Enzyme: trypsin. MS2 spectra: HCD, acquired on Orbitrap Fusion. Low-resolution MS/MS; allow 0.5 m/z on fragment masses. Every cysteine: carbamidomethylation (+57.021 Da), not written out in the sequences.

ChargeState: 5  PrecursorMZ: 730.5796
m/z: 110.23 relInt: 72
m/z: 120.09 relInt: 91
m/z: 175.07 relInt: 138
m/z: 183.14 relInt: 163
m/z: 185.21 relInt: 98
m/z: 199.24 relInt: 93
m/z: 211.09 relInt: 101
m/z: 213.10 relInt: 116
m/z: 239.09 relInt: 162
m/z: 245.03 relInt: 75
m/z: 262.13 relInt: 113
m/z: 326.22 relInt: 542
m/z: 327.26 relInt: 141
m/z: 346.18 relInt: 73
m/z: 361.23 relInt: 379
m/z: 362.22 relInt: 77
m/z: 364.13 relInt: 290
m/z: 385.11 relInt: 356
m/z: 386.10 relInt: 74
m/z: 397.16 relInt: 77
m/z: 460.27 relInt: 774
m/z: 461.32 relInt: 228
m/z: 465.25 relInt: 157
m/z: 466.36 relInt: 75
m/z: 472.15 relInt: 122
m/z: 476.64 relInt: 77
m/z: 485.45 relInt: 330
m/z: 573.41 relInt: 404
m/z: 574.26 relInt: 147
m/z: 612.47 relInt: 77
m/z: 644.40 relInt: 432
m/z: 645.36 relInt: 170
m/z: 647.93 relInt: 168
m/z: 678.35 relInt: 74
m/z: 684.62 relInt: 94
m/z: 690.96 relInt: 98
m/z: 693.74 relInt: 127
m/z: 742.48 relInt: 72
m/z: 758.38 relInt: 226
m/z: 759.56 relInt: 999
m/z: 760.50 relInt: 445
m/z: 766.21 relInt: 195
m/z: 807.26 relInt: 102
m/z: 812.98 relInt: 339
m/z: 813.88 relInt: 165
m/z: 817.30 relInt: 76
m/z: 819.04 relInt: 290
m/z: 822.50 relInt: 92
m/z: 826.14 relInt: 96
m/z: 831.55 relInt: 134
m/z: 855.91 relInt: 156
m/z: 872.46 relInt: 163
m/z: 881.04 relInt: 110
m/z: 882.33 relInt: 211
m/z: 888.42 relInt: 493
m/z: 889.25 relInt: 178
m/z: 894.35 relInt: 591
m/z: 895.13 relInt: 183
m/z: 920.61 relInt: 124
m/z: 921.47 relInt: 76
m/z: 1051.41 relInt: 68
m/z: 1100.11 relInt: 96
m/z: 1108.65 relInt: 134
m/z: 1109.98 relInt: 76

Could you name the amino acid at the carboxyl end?
Arginine (R).

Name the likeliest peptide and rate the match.
ILHTPMRYPANYGFVPHTLSPDGDPLDALVVSR
Chance of being right: 99%

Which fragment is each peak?
imm. H 110.23, imm. F 120.09, y1 175.07, a2 199.24, y2-NH3 245.03, y2 262.13, b3-H2O 346.18, y3 361.23, y3 isotope 362.22, b3 364.13, y4 460.27, y4 isotope 461.32, b4 465.25, y9 2+ 485.45, y5 573.41, y5 isotope 574.26, y6 644.40, y6 isotope 645.36, b11 2+ 647.93, y7-NH3 742.48, b13 2+ 758.38, y7 759.56, y7 isotope 760.50, b20 3+ 766.21, y16-H2O 2+ 819.04, b14 2+ 831.55, b23 3+ 855.91, y8 872.46, b15 2+ 881.04, b24 3+ 894.35

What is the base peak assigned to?
Assignment for m/z 759.56: y7, i.e. the last 7 residues (DALVVSR), charge 1+.

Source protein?
Inorganic pyrophosphatase (ppa, A0A147ITS9, Sphingomonas sanguinis), residues 45 to 77.